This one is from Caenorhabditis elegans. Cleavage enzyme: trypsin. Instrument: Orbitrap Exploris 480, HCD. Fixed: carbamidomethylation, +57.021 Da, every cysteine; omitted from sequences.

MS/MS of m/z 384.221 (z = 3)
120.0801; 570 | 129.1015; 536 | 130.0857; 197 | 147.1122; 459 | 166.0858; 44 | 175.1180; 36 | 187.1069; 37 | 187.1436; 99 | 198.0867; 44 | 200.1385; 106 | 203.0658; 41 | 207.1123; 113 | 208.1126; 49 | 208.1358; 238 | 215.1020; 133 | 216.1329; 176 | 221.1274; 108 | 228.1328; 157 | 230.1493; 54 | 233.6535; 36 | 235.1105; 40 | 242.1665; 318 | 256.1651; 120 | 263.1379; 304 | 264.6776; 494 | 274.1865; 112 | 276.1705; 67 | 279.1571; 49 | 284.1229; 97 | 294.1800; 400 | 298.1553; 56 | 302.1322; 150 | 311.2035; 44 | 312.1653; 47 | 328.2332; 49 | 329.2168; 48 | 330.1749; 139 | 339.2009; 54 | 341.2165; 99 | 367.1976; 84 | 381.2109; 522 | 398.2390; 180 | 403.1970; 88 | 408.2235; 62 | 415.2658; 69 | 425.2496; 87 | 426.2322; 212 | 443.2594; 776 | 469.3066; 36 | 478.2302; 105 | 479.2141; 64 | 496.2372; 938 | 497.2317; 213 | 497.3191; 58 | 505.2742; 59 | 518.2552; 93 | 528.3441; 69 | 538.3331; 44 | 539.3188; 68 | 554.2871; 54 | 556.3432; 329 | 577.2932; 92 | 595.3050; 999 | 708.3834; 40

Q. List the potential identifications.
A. SKNLLVDSFK 0.99

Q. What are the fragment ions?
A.
- 147.1122: y1
- 294.1800: y2
- 381.2109: y3
- 496.2372: y4
- 595.3050: y5
- 298.1553: y5^2
- 708.3834: y6
- 216.1329: b2
- 330.1749: b3
- 443.2594: b4
- 556.3432: b5
- 129.1015: y1-H2O
- 130.0857: y1-NH3
- 276.1705: y2-H2O
- 478.2302: y4-H2O
- 479.2141: y4-NH3
- 577.2932: y5-H2O
- 312.1653: b3-H2O
- 425.2496: b4-H2O
- 426.2322: b4-NH3
- 538.3331: b5-H2O
- 539.3188: b5-NH3
- 415.2658: a4
- 528.3441: a5
- 187.1069: VD-CO internal
- 200.1385: NL-CO internal
- 203.0658: DS internal
- 215.1020: VD internal
- 228.1328: NL internal
- 284.1229: VDS-H2O internal
- 302.1322: VDS internal
- 341.2165: NLL internal
- 120.0801: imm(F)

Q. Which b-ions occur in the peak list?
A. b2, b3, b4 and b5.

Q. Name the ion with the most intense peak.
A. m/z 595.3050, ion y5, the last 5 residues (VDSFK), charge 1+.

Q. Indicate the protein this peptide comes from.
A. Guanyl-specific ribonuclease pgl-1 (pgl-1, Q9TZQ3), residues 417 to 426; it is shared, with other genes numbering 1.